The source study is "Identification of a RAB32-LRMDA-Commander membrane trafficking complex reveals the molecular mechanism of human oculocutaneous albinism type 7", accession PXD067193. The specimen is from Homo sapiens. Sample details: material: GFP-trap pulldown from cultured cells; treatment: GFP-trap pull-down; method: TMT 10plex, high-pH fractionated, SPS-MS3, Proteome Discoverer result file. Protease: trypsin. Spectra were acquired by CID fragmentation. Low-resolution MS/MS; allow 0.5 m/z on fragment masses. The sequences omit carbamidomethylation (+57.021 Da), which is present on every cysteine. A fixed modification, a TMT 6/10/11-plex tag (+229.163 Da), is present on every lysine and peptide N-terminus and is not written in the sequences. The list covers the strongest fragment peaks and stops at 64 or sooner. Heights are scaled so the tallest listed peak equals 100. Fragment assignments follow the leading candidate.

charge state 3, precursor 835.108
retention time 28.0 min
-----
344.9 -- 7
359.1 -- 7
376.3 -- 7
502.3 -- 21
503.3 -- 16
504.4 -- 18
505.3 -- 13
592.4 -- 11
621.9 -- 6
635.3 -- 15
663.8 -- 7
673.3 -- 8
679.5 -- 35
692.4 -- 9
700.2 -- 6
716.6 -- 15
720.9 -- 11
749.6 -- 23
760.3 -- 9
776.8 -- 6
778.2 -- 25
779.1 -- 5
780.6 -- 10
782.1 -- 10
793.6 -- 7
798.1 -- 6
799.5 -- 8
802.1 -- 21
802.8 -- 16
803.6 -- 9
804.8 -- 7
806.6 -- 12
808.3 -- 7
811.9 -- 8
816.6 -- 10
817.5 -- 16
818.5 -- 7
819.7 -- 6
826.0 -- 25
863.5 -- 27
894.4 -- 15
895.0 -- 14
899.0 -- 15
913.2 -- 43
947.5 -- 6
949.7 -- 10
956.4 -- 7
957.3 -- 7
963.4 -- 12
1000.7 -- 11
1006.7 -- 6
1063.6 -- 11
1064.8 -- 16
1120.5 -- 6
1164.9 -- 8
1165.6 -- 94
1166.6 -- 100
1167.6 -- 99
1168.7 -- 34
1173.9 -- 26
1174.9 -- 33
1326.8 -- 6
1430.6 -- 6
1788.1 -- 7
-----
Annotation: 376.3 [y1], 592.4 [y3], 679.5 [y4], 949.7 [y8], 1006.7 [y9], 1063.6 [y10], 1120.5 [y11], 1788.1 [y22], 894.4 [y22²⁺], 716.6 [b2], 635.3 [b11²⁺], 1326.8 [b12], 663.8 [b12²⁺], 692.4 [b13²⁺], 720.9 [b14²⁺], 749.6 [b15²⁺], 778.2 [b16²⁺], 806.6 [b17²⁺], 863.5 [b19²⁺], 913.2 [b20²⁺], 956.4 [b21²⁺], 1064.8 [b23²⁺], 826.0 [b18-H2O²⁺], 947.5 [b21-H2O²⁺], 817.5 [y20²⁺ or y6-H2O]
Shortlist:
1) KEPGGGGGGGGGGGGGGGGVSSEK: near certain
Mods: only the fixed ones
Calculated monoisotopic mass: 2502.3031 Da
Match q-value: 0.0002
Protein: Zinc finger protein 503 (ZNF503, Q96F45)
Taxon: Homo sapiens
Order taken from the database: K1-E2, P3-G11, S22-E23